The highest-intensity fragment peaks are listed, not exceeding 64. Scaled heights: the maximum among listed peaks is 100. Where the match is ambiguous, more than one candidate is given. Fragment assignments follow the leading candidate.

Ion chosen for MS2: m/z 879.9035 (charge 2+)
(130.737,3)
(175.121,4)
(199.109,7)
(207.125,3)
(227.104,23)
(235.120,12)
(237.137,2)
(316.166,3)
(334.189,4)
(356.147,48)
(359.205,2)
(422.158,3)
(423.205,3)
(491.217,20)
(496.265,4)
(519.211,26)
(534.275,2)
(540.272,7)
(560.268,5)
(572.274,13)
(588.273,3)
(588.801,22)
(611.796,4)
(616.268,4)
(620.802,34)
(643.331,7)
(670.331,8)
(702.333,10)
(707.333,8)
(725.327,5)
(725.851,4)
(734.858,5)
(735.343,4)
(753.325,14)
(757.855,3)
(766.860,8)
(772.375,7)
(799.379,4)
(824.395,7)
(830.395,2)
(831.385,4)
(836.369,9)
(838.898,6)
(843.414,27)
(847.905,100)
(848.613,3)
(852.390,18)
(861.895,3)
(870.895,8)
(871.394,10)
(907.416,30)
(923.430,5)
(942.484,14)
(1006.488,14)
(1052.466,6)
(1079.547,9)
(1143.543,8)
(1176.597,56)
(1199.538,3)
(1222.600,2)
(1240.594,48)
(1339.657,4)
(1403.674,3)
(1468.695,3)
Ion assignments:
| m/z | ion |
|---|---|
| 175.121 | y1 |
| 423.205 | y3 |
| 560.268 | y4 |
| 707.333 | y5 |
| 836.369 | y6 |
| 907.416 | y7 |
| 1006.488 | y8 |
| 1143.543 | y9 |
| 572.274 | y9 2+ |
| 1240.594 | y10 |
| 620.802 | y10 2+ |
| 1403.674 | y11 |
| 702.333 | y11 2+ |
| 766.860 | y12 2+ |
| 831.385 | y13 2+ |
| 227.104 | b2 |
| 356.147 | b3 |
| 519.211 | b4 |
| 616.268 | b5 |
| 753.325 | b6 |
| 852.390 | b7 |
| 923.430 | b8 |
| 1052.466 | b9 |
| 1199.538 | b10 |
| 359.205 | y3-CH4SO |
| 496.265 | y4-CH4SO |
| 643.331 | y5-CH4SO |
| 772.375 | y6-CH4SO |
| 843.414 | y7-CH4SO |
| 942.484 | y8-CH4SO |
| 1079.547 | y9-CH4SO |
| 540.272 | y9-CH4SO 2+ |
| 1176.597 | y10-CH4SO |
| 1222.600 | y10-H2O |
| 588.801 | y10-CH4SO 2+ |
| 611.796 | y10-H2O 2+ |
| 1339.657 | y11-CH4SO |
| 670.331 | y11-CH4SO 2+ |
| 734.858 | y12-CH4SO 2+ |
| 757.855 | y12-H2O 2+ |
| 799.379 | y13-CH4SO 2+ |
| 199.109 | a2 |
| 491.217 | a4 |
| 588.273 | a5 |
| 725.327 | a6 |
| 824.395 | a7 |
| 847.905 | p-CH4SO 2+ |
| 870.895 | p-H2O 2+ |
| 871.394 | p-NH3 2+ |
| 207.125 | int. PH-CO |
| 235.120 | int. PH |
| 237.137 | int. HV |
| 334.189 | int. PHV |
| 422.158 | int. EEY |
Peptide call: PEEYPHVAEFHTM(+15.99)R
ID confidence: 0.99
Error: +5.3 ppm; Backbone bonds with an ion: 12 of 13; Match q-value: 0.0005; From protein: Sulfite reductase (NADPH) (DEACI_0668, A0A8S0W6P1); Protein positions: 75-88; Taxon: Acididesulfobacillus acetoxydans; Stretches of unproven order: T12-M13

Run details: The sample is from Acididesulfobacillus acetoxydans. Sample conditions: strain: DSM 29876; material: cells; medium: anoxic basal medium with glycerol and yeast extract; time: mid-exponential phase; treatment: sulfate as electron acceptor (20 mM sulfate). Proteins were digested with trypsin. Instrument used: Orbitrap Exploris 480. Fragmentation used: HCD.